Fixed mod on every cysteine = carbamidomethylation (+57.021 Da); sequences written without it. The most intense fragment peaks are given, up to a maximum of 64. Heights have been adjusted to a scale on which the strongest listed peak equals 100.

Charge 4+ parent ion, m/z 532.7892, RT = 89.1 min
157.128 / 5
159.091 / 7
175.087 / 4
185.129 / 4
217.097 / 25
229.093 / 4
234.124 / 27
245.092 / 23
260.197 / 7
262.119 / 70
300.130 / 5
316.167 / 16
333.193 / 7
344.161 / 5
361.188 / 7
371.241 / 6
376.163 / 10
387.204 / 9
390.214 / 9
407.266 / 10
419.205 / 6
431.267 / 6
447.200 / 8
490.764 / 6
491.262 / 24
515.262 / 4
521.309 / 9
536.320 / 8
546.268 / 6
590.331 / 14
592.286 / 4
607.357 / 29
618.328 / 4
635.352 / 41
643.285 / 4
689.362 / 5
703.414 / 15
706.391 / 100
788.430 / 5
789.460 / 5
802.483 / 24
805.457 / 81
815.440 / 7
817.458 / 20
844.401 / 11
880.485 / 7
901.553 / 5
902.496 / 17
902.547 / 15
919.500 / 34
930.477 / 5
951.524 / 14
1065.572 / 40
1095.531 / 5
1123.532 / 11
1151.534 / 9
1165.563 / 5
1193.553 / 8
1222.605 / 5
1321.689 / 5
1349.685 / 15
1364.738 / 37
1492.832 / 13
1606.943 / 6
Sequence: NFNFIKPNDHVVIVTGWK (prob. 0.99)
Calculated mass: 2127.1265 Da
Precursor error: +0.5 ppm
Bonds covered: 11 of 17
Order not fixed by the main ion series: N1-F2, F4-I5, P7-H10, W17-K18
Fragment assignments: 333.193 (y2) | 390.214 (y3) | 491.262 (y4) | 590.331 (y5) | 703.414 (y6) | 802.483 (y7) | 901.553 (y8) | 1364.738 (y12) | 1492.832 (y13) | 262.119 (b2) | 376.163 (b3) | 316.167 (y2-NH3) | 245.092 (b2-NH3) | 234.124 (a2) | 159.091 (immonium W)

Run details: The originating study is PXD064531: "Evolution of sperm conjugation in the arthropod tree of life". Digestion was done with trypsin. Acquisition was done on Orbitrap Fusion Lumos.